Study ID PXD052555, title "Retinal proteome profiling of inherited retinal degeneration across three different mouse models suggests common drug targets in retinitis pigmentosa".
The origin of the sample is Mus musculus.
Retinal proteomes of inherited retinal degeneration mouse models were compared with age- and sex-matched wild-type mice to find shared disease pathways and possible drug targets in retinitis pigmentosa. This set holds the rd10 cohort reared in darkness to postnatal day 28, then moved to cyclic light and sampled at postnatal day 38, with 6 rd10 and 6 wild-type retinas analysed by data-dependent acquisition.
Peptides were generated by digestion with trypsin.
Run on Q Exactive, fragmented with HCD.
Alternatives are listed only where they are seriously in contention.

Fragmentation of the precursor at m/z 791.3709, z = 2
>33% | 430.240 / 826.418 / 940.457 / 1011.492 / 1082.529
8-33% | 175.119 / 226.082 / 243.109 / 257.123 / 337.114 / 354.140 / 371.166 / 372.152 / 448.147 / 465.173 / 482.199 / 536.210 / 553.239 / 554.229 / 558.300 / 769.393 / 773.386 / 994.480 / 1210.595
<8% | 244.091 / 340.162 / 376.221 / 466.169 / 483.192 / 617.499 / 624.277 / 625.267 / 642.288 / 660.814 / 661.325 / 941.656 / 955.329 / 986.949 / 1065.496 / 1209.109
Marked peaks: y1 at 175.119, b2-H2O at 226.082, internal-NQ at 243.109, b2 at 244.091, internal-QQ at 257.123, internal-PNQ at 340.162, b3-H2O at 354.140, internal-NQQ at 371.166, b3 at 372.152, y4 at 430.240, b4-H2O at 482.199, b5-H2O at 553.239, b5-NH3 at 554.229, y5 at 558.300, b6-H2O at 624.277, b6-NH3 at 625.267, b6 at 642.288, y13-H2O++ at 660.814, y13-NH3++ at 661.325, y7 at 769.393, y8 at 826.418, y9 at 940.457, y10-NH3 at 994.480, y10 at 1011.492, y11-NH3 at 1065.496, y11 at 1082.529, y12 at 1210.595
Top candidate: ENQQAANGPNQPSAR (high)
Modifications: none; Calculated monoisotopic mass: 1580.7291 Da; Precursor error: -1.2 ppm; Explained intensity: 84%; Cleavages seen: 10 of 14; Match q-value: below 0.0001; Precursor neutral mass: 1580.727 Da; Order not fixed by the main ion series: E1-N2, P9-N10, P12-A14